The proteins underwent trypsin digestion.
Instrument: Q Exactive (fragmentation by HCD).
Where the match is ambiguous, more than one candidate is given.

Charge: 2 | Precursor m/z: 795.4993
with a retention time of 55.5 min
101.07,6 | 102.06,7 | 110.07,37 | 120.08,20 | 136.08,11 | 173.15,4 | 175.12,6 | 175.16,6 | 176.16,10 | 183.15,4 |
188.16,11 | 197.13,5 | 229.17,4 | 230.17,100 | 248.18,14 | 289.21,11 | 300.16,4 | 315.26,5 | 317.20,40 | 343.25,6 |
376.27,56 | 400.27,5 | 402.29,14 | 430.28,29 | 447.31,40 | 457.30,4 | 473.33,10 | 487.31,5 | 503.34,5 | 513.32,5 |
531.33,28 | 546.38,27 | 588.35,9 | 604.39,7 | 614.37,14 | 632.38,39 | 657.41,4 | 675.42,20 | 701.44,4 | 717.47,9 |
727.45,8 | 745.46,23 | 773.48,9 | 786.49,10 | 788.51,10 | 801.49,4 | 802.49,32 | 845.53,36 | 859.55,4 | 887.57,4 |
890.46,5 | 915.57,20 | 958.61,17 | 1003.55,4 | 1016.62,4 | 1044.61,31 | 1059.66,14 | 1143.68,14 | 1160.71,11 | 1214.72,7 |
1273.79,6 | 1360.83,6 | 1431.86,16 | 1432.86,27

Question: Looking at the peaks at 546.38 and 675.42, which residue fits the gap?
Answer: The peaks are 129.04 apart, matching glutamate (E) with residue mass 129.04.

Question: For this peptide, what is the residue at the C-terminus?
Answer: The residue is lysine (K).

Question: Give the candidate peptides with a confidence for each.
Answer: (+229.16)-SLTTLGLEVAK(+229.16)
Reliability: 0.99

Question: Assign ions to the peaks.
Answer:
| m/z | ion |
|---|---|
| 102.06 | E immonium |
| 230.17 | whole tag |
| 289.21 | a1 |
| 300.16 | int(GLE) |
| 317.20 | b1 |
| 376.27 | y1 |
| 402.29 | a2 |
| 430.28 | b2 |
| 447.31 | y2 |
| 503.34 | a3 |
| 513.32 | b3-H2O |
| 531.33 | b3 |
| 546.38 | y3 |
| 604.39 | a4 |
| 614.37 | b4-H2O |
| 632.38 | b4 |
| 657.41 | y4-H2O |
| 675.42 | y4 |
| 717.47 | a5 |
| 727.45 | b5-H2O |
| 745.46 | b5 |
| 786.49 | prec-H2O^2 |
| 788.51 | y5 |
| 802.49 | b6 |
| 845.53 | y6 |
| 887.57 | a7 |
| 915.57 | b7 |
| 958.61 | y7 |
| 1016.62 | a8 |
| 1044.61 | b8 |
| 1059.66 | y8 |
| 1143.68 | b9 |
| 1160.71 | y9 |
| 1214.72 | b10 |
| 1273.79 | y10 |

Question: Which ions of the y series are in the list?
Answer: y1, y2, y3, y4, y5, y6, y7, y8, y9 and y10.

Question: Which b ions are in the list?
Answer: b1, b2, b3, b4, b5, b6, b7, b8, b9 and b10.

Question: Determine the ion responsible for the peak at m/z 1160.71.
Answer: You are looking at y9 at m/z 1160.71, which corresponds to the last 9 residues (TTLGLEVAK), charge 1+.

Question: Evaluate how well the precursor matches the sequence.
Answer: Theoretical m/z = 795.4976, thus error = +2.2 ppm.